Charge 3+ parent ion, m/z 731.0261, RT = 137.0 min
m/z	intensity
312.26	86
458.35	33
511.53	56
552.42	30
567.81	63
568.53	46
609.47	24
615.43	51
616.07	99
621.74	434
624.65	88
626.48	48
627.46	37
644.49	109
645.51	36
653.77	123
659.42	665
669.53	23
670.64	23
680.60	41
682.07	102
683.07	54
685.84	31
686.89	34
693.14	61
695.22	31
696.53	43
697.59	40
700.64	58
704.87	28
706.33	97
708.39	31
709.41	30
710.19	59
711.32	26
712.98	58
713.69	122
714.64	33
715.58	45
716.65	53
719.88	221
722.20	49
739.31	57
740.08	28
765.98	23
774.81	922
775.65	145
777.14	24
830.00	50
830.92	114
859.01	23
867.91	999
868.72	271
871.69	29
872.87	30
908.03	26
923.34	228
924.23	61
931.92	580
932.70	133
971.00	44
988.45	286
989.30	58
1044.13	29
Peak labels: 567.81 [y9(2+)]; 624.65 [y10(2+) +I]; 682.07 [y11(2+) +D]; 774.81 [y13(2+) +AN]; 867.91 [y14(2+) +E(+57.02)]; 931.92 [y15(2+) +Q]; 621.74 [y15(3+)]; 988.45 [y16(2+) +L]; 659.42 [y16(3+)]; 458.35 [b4]; 644.49 [b5 +E(+57.02)]; 312.26 [b3-H2O]; 645.51 [b5+i]
Best match: DTLQE(+57.02)ANDILNNLKDFDR (90%)
Mods: carbamidomethylation on E5 | Molecular formula: C92H147N27O35 | Theoretical neutral mass: 2190.0553 Da | Precursor mass error: +0.5 ppm | Species: Homo sapiens

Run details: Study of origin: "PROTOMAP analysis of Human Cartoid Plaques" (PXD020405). organism=Homo sapiens. Conditions of this sample: material: carotid atherosclerotic plaque tissue; clinical group: carotid atherosclerosis; method: SDS-PAGE in-gel tryptic digest, label-free LC-MS/MS; fraction: gel band 1. Protease for the digest: trypsin. Fragmentation used: CID. MS2 resolution: low (0.5 m/z tolerance).